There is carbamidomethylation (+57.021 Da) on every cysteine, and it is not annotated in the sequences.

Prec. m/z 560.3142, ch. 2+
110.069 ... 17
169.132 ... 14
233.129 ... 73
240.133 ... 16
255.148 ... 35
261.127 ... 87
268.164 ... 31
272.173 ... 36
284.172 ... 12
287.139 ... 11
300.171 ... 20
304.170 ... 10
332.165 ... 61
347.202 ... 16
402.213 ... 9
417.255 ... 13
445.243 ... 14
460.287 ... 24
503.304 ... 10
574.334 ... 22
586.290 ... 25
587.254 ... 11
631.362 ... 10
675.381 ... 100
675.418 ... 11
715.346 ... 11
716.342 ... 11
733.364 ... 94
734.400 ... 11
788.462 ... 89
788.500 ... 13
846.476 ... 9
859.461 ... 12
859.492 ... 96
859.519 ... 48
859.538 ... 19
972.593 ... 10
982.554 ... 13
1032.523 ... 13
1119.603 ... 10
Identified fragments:
| m/z | ion |
|---|---|
| 574.334 | y5 |
| 675.381 | y6 +T |
| 788.462 | y7 +I |
| 859.492 | y8 +A |
| 972.593 | y9 +L |
| 261.127 | b2 +M[Oxidation]L |
| 332.165 | b3 +A |
| 445.243 | b4 +I |
| 268.164 | b3-CH4SO |
| 233.129 | a2 |
| 304.170 | a3 |
| 417.255 | a4 |
Proposed peptide: M[Oxidation]LAITANTLR
Certainty: 99%
Modifications: oxidation on M1
Precursor error: +1.8 ppm
Cleavages seen: 5 of 9
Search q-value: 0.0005
Residues whose order the peaks leave open: A6-R10

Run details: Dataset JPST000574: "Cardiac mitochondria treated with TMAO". The origin of the sample is Mus musculus. Recorded for this sample: run type: fraction series; material: cardiac mitochondria; extract: SDS-PAGE in-gel tryptic digest. Proteins were digested with trypsin. Which instrument? TripleTOF 5600.